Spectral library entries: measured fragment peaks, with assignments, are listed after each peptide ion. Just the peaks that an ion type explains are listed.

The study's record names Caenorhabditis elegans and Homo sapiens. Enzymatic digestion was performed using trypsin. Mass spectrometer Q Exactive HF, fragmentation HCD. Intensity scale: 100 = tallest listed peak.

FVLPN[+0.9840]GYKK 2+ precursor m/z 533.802
820.459|8 [y7+],707.373|52 [y6+],610.320|26 [y5+],561.268|14 [internal-PN[+0.9840]GYK],495.294|13 [y4+],433.170|5 [internal-PN[+0.9840]GY],354.190|24 [y6++],292.166|6 [internal-YK],
275.207|6 [y2+],247.144|75 [b2+],219.149|100 [a2+],213.087|17 [internal-PN[+0.9840]],147.113|14 [y1+],136.076|9 [imm. Y],130.087|9 [y1-NH3+],129.103|35 [y1-H2O+],
120.081|63 [imm. F],86.097|63 [imm. L/I],84.082|9 [imm. K-NH3]
Assignment confidence: secure